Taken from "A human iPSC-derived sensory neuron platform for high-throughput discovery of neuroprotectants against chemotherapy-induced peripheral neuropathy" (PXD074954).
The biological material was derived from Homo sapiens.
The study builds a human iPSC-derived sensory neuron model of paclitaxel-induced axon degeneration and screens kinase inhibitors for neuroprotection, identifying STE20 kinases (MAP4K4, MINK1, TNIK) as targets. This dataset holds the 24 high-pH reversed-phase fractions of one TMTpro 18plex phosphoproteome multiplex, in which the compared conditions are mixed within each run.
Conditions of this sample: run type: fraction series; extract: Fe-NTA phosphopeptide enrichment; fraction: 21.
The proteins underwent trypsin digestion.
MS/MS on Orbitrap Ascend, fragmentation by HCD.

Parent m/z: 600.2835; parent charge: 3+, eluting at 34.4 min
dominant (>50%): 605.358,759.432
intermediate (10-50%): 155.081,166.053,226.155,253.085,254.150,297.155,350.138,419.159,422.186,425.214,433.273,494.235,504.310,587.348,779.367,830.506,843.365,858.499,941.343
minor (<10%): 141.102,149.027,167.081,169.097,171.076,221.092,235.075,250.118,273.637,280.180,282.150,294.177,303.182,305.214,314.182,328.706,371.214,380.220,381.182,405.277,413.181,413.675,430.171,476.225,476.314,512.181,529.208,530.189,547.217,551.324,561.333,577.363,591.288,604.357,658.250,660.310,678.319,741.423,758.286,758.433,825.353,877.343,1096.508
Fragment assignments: {"166.053": "y1", "253.085": "y2", "350.138": "y3", "941.343": "y8", "433.273": "b1", "504.310": "b2", "605.358": "b3", "759.432": "b5", "858.499": "b6", "235.075": "y2-H2O", "419.159": "y4-H3PO4", "547.217": "y5-H3PO4", "843.365": "y8-H3PO4", "877.343": "y8-CH4SO", "1096.508": "y11-H3PO4", "587.348": "b3-H2O", "741.423": "b5-H2O", "405.277": "a1", "476.314": "a2", "577.363": "a3", "830.506": "a6", "141.102": "internal-PA-CO", "155.081": "internal-PG", "169.097": "internal-PA", "254.150": "internal-PGV", "297.155": "internal-PAQ", "425.214": "internal-PAQQ", "305.214": "whole tag"}
Likeliest peptide: (+304.21)-QATPGVPAQQS(+79.97)PSM(+15.99) [secure]
Mods: a TMTpro tag on the N-terminus, phosphorylation on S11 and oxidation on M14 | Matched intensity: 72% | Protein match: Lysine-specific histone demethylase 1A (KDM1A, O60341) | Taxon: Homo sapiens | Precursor neutral mass: 1797.829 Da